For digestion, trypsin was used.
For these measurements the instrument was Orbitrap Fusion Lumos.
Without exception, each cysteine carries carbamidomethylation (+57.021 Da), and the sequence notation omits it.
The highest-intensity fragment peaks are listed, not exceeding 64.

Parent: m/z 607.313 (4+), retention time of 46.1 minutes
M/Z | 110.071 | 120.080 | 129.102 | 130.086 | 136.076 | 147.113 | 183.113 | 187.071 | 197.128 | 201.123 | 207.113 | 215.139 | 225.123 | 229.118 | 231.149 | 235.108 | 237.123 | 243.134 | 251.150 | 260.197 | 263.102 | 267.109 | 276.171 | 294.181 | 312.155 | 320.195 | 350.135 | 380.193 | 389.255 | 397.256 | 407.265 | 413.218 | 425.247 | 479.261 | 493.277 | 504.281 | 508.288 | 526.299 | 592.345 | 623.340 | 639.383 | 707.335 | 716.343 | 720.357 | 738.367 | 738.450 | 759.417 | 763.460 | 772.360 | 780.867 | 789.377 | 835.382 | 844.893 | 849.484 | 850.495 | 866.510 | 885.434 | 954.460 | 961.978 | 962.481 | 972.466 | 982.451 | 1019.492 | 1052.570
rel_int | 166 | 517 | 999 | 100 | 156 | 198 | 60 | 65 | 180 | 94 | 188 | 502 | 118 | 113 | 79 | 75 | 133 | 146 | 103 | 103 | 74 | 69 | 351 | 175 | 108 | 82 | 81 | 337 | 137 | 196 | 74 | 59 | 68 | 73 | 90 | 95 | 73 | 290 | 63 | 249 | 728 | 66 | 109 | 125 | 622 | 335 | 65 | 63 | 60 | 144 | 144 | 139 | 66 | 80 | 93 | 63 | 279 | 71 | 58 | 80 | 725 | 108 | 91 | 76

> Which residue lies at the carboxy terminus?
It is lysine (K).

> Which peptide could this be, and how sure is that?
FKIDTDDFKTYGEQVLEHIK
Certainty: 99%
Other contenders: none in contention

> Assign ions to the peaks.
y1	147.113
y2	260.197
y3	397.256
y4	526.299
y5	639.383
y5++	320.195
y6	738.450
y7	866.510
y9	1052.570
y16++	961.978
y17++	1019.492
b2	276.171
b3	389.255
b4	504.281
b6	720.357
b7	835.382
b8	982.451
b12++	716.343
b13++	780.867
b14++	844.893
y1-H2O	129.102
y1-NH3	130.086
y4-H2O	508.288
y7-NH3	849.484
y7-NH3++	425.247
b12-H2O++	707.335
a8	954.460
int GE	187.071
int ID-CO	201.123
int LE-CO	215.139
int LE-H2O	225.123
int ID	229.118
int DF-CO	235.108
int LE	243.134
int HI	251.150
int DF	263.102
int EH	267.109
int YGE	350.135
int LEH	380.193
int VLEH	479.261
int LEHI	493.277
H immonium	110.071
F immonium	120.080
Y immonium	136.076
y16++ isotope	962.481

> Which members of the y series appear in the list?
y1, y2, y3, y4, y5, y6, y7, y9, y16 and y17.